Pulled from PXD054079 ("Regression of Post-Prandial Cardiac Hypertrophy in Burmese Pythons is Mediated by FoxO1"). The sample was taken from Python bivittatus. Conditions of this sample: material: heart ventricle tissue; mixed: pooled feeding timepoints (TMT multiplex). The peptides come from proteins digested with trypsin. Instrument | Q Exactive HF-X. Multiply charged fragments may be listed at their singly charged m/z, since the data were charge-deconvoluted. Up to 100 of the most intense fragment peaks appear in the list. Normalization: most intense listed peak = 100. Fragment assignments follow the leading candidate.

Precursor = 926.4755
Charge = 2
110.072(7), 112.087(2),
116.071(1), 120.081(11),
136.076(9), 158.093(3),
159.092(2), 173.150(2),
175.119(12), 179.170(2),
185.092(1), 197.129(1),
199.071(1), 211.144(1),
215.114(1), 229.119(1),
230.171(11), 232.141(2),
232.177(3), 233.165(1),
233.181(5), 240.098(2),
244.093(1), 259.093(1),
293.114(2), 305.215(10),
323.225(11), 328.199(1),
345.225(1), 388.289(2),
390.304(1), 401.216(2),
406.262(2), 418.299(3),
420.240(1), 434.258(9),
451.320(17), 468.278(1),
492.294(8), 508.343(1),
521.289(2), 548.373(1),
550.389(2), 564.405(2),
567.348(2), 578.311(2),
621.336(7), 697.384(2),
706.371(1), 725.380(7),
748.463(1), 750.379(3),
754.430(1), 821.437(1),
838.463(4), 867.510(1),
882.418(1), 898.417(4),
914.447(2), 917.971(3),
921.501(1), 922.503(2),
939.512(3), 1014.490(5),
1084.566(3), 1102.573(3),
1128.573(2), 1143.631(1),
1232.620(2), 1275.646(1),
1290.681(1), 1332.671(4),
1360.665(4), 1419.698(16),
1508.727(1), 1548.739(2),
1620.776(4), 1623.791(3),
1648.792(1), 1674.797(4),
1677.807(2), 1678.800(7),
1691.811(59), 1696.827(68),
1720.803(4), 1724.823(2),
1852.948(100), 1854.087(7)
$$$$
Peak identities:
175.119 → y1+
120.081 → imm(F)
305.215 → intact tag
434.258 → b1+
136.076 → imm(Y)
492.294 → y4+
725.380 → b4+
621.336 → y5+
1014.490 → y8+
1360.665 → b9+
1332.671 → a9+
838.463 → b5+
939.512 → b6+
917.971 → prec-NH3++
1084.566 → b7-H2O+
1102.573 → b7+
158.093 → y1-NH3+
750.379 → y6+
406.262 → a1+
232.141 → y2+
697.384 → a4+
521.289 → b2+
112.087 → imm(R-NH3)
578.311 → b3+
921.501 → b6-H2O+
345.225 → y3+
328.199 → y3-NH3+
215.114 → y2-NH3+
Best candidate: [+304.2071]-ESGFLTYEEFLGR, almost certain, 99%
Chemical formula: C79[13C]7H127N17[15N]2O26 | Calculated mass: 1850.9375 Da | Precursor error: -0.6 ppm | Share of listed intensity explained: 24% | Protein: RING finger protein 141 (RNF141, A0A9F2QWZ4) | Protein positions: 29-41 | Species: Python bivittatus | Observed mass: 1850.936 Da | Residues the ladder does not order: none